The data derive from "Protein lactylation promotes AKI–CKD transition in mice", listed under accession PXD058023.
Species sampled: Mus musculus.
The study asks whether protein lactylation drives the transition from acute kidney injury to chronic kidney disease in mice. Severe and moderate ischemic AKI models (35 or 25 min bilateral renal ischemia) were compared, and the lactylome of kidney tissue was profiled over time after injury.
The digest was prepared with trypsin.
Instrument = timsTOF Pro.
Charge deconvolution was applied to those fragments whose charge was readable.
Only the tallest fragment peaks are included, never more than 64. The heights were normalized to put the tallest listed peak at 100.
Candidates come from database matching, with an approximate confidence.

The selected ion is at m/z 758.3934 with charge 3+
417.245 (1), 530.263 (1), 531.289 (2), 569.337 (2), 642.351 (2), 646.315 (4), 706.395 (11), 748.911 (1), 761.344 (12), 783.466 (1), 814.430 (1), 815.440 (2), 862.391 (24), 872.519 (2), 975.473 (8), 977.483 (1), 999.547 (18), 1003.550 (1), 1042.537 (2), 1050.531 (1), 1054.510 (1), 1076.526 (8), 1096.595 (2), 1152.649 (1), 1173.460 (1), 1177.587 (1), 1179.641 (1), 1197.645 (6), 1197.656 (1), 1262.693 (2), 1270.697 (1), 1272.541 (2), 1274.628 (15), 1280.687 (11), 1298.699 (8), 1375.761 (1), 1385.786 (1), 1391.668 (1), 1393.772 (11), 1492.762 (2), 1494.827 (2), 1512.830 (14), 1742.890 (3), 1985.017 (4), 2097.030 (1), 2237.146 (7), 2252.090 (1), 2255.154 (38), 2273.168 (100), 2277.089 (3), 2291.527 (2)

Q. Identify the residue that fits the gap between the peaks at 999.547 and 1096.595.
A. Gap of 97.048 observed, consistent with residue mass 97.053 for proline (P).

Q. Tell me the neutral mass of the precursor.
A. 2272.158 Da; that is (m/z − 1.00728) times 3.

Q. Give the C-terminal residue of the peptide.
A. R = arginine.

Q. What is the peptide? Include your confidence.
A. RLGIEK(+86.04)TDPTTLTDDEINR
ID confidence: 90%

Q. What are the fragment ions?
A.
| m/z | ion |
|---|---|
| 531.289 | y4 |
| 646.315 | y5 +D |
| 761.344 | y6 +D |
| 862.391 | y7 +T |
| 975.473 | y8 +L |
| 1076.526 | y9 +T |
| 1177.587 | y10 +T |
| 1274.628 | y11 +P |
| 569.337 | b5 |
| 783.466 | b6 +K(+86.04) |
| 999.547 | b8 +TD |
| 1096.595 | b9 +P |
| 1197.645 | b10 +T |
| 1298.699 | b11 +T |
| 706.395 | b12²⁺ +L |
| 1512.830 | b13 +T |
| 814.430 | b14²⁺ +D |
| 1742.890 | b15 +D |
| 1985.017 | b17 +EI |
| 1050.531 | y18-NH3²⁺ |
| 1179.641 | b10-H2O |
| 1280.687 | b11-H2O |
| 1393.772 | b12-H2O |
| 1494.827 | b13-H2O |
| 1270.697 | a11 |
| 2273.168 | parent |

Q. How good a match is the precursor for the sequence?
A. The calculated m/z is 758.3922, so the error is +1.6 ppm.

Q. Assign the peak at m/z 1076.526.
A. At m/z 1076.526 the ion is y9, which denotes the last 9 residues (TLTDDEINR), charge 1+.

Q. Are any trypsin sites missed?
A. 1 left uncut: after R1.